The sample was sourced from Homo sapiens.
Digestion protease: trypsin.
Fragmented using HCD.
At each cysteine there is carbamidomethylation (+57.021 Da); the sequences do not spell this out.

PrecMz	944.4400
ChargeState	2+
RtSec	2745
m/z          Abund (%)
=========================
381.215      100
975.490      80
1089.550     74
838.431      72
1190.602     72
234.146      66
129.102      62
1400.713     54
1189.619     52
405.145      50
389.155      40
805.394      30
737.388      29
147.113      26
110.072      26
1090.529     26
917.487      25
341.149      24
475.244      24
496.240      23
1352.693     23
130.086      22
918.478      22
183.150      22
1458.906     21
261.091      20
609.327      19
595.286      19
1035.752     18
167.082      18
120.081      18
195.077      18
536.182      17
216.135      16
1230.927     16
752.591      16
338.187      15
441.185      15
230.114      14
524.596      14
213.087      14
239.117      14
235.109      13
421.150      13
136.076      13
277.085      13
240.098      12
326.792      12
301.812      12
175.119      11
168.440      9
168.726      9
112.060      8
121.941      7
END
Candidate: M[Oxidation]EQMYTLHTQLDFSK (70%) / MEQM[Oxidation]YTLHTQLDFSK (30%)
The site of the modification is ambiguous.
Source protein: Rho guanine nucleotide exchange factor 16 (ARHGEF16, Q5VV41)
Neutral mass: 1886.865 Da
What each peak is, taking the likeliest candidate: y3+ at 381.22, y8+ at 975.49, y7+ at 838.43, y2+ at 234.15, y1-H2O+ at 129.10, y10+ at 1189.62, b3+ at 405.15, y6+ at 737.39, y1+ at 147.11, imm. H at 110.07, b3-CH4SO+ at 341.15, y4+ at 496.24, y11+ at 1352.69, y1-NH3+ at 130.09, y5+ at 609.33, imm. F at 120.08, b4+ at 536.18, y2-H2O+ at 216.14, internal TQ at 230.11, b2-CH4SO+ at 213.09, internal HT at 239.12, internal FS at 235.11, imm. Y at 136.08, b2+ at 277.09